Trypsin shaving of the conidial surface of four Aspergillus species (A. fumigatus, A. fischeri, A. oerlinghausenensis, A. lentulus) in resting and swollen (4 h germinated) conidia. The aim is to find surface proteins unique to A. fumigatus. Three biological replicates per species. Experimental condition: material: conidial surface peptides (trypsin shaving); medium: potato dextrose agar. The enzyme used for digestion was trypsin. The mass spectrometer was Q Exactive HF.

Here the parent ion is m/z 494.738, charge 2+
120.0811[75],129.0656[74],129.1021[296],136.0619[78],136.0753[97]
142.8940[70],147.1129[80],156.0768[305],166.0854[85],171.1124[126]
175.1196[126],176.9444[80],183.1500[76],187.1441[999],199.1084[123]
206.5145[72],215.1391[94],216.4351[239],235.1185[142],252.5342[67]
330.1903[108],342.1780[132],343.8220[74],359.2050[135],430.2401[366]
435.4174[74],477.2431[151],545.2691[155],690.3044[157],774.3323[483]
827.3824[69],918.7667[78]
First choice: TLGGDDAPSR
Match confidence: very high, 99%
Other contenders: nothing close
Elemental formula: C39H65N13O17; Share of listed intensity explained: 49%; Bond coverage: 5 of 9; Precursor neutral mass: 987.461 Da
Peaks accounted for:
120.0811[75] = ?,129.0656[74] = ?,129.1021[296] = ?,136.0619[78] = ?,136.0753[97] = ?
142.8940[70] = ?,147.1129[80] = ?,156.0768[305] = ?,166.0854[85] = ?,171.1124[126] = internal LG
175.1196[126] = y1,176.9444[80] = ?,183.1500[76] = ?,187.1441[999] = a2,199.1084[123] = ?
206.5145[72] = ?,215.1391[94] = b2,216.4351[239] = ?,235.1185[142] = ?,252.5342[67] = ?
330.1903[108] = ?,342.1780[132] = y3-NH3,343.8220[74] = ?,359.2050[135] = y3,430.2401[366] = y4
435.4174[74] = ?,477.2431[151] = ?,545.2691[155] = y5,690.3044[157] = ?,774.3323[483] = y8
827.3824[69] = ?,918.7667[78] = ?